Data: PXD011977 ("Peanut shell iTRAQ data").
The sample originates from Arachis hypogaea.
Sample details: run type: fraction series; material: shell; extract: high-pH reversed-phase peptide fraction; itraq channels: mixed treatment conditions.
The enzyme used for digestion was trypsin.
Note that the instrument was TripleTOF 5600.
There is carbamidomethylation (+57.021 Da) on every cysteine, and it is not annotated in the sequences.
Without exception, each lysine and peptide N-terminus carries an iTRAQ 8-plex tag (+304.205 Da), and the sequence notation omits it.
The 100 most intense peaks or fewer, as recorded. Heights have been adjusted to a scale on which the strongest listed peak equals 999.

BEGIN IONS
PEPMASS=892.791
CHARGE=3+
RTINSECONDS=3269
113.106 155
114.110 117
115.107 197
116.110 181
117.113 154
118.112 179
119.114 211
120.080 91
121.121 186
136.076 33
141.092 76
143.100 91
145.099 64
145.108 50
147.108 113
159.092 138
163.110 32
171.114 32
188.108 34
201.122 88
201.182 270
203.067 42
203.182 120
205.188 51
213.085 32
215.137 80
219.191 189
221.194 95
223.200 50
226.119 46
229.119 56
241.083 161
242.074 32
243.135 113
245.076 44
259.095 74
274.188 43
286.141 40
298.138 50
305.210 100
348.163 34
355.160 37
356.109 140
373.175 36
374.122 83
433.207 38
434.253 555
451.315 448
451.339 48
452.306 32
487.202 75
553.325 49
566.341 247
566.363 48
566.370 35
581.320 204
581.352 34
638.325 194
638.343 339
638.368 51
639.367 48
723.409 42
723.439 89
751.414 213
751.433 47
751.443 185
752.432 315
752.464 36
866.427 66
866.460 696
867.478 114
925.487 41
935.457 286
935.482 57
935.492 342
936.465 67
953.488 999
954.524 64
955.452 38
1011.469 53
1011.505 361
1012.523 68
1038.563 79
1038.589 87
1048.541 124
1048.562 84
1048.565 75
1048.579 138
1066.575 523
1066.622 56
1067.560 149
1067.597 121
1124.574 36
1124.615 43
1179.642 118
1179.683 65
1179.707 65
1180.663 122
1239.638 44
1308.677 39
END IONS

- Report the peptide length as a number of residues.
  18 residues long.

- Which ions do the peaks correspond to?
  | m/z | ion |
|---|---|
| 113.106 | tag reporter |
| 114.110 | tag reporter |
| 115.107 | tag reporter |
| 116.110 | tag reporter |
| 117.113 | tag reporter |
| 118.112 | tag reporter |
| 119.114 | tag reporter |
| 121.121 | tag reporter |
| 159.092 | W immonium |
| 171.114 | int. GI |
| 201.122 | int. SL |
| 203.067 | int. DS |
| 215.137 | int. IE-CO |
| 229.119 | int. ID |
| 243.135 | int. IE |
| 245.076 | int. ED |
| 286.141 | int. GID |
| 305.210 | whole tag |
| 433.207 | int. FGID |
| 434.253 | b_1 |
| 451.315 | y_1 |
| 487.202 | int. IEED |
| 553.325 | a_2 |
| 566.341 | y_2 |
| 581.320 | b_2 |
| 638.343 | b_3 |
| 751.433 | b_4 |
| 752.432 | y_3 |
| 866.460 | b_5 |
| 925.487 | a_6 |
| 935.482 | b_6-H2O |
| 953.488 | b_6 |
| 1011.505 | y_6 |
| 1048.541 | y_16^2 |
| 1048.562 | b_7-H2O |
| 1066.575 | b_7 |
| 1124.574 | y_7 |
| 1179.642 | b_8 |
| 1239.638 | y_8 |
| 1308.677 | b_9 |

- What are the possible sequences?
  EFGIDSLIEEDLGSDWDK 99%